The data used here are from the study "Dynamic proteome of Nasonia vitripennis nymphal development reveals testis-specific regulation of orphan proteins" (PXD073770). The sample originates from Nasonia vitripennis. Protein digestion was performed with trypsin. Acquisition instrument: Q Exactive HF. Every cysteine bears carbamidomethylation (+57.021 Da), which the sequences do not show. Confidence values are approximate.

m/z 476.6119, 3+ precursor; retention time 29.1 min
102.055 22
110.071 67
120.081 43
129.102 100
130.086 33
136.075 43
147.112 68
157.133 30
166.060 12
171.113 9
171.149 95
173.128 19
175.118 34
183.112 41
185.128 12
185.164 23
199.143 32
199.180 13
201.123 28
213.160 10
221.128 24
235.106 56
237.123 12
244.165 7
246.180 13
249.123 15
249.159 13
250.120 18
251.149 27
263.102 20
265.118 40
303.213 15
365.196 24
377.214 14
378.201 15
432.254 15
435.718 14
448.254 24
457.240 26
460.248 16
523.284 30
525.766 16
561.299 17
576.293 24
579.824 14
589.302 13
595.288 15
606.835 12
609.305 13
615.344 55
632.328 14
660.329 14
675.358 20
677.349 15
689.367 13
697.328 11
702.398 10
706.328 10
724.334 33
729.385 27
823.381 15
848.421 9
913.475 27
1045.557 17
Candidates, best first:
* VVALSNNKENLVK: probable
Calculated mass: 1426.8144 Da
Matched intensity: 31%
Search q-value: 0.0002
Protein match: L-xylulose reductase (107980890, A0A7M7IRU3)
Organism: Nasonia vitripennis
Measured neutral mass: 1426.814 Da
Annotation:
102.055 22 imm. E
110.071 67 ?
120.081 43 ?
129.102 100 y1-H2O+
130.086 33 y1-NH3+
136.075 43 ?
147.112 68 y1+
157.133 30 ?
166.060 12 ?
171.113 9 ?
171.149 95 a2+
173.128 19 ?
175.118 34 ?
183.112 41 ?
185.128 12 ?
185.164 23 ?
199.143 32 b2+
199.180 13 ?
201.123 28 ?
213.160 10 ?
221.128 24 ?
235.106 56 ?
237.123 12 ?
244.165 7 ?
246.180 13 y2+
249.123 15 ?
249.159 13 ?
250.120 18 ?
251.149 27 ?
263.102 20 ?
265.118 40 ?
303.213 15 ?
365.196 24 ?
377.214 14 ?
378.201 15 ?
432.254 15 ?
435.718 14 ?
448.254 24 ?
457.240 26 ?
460.248 16 ?
523.284 30 y9++
525.766 16 ?
561.299 17 ?
576.293 24 ?
579.824 14 y10++
589.302 13 ?
595.288 15 ?
606.835 12 y11-NH3++
609.305 13 ?
615.344 55 y11++
632.328 14 ?
660.329 14 ?
675.358 20 ?
677.349 15 ?
689.367 13 ?
697.328 11 ?
702.398 10 ?
706.328 10 ?
724.334 33 ?
729.385 27 ?
823.381 15 ?
848.421 9 ?
913.475 27 ?
1045.557 17 y9+
Another precursor seems to contribute: DFLHPSPAEEKR, 3+, precursor 475.91. Ions: y1+ at 175.118 | b2+ at 263.102 | y2+ at 303.213 | y3+ at 432.254 | y4+ at 561.299 | b6+ at 697.328 | y6+ at 729.385 | y8+ at 913.475